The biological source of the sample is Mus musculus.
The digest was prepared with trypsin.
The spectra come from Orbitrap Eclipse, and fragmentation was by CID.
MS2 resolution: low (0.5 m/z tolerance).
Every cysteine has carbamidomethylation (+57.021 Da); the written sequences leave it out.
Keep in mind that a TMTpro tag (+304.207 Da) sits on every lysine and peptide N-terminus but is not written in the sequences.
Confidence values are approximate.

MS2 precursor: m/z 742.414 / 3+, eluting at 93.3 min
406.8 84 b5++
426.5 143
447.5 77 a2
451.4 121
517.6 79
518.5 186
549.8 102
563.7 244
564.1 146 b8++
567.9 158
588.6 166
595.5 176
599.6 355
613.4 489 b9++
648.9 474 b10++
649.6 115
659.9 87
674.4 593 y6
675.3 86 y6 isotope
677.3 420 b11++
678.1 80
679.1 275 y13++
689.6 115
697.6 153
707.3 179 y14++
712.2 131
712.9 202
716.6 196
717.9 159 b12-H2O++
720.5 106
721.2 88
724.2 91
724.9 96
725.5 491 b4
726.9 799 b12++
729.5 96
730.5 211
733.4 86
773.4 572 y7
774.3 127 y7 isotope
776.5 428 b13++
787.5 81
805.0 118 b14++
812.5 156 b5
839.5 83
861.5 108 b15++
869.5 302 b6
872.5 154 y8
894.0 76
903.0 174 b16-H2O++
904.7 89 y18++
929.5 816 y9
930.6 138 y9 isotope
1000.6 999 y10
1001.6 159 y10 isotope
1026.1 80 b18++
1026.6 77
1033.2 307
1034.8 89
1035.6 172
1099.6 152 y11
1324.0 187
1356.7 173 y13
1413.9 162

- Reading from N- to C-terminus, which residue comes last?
  R (arginine).

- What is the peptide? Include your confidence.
    IGLHSGPCVAGVVGLTMPR, probability 0.99

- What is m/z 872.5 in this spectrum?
  m/z: 872.5 | Ion: y8 | Description: the last 8 residues (VVGLTMPR), charge 1+

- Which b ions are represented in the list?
  b4, b5, b6, b8, b9, b10, b11, b12, b13, b14, b15 and b18.

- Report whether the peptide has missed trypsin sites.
  None.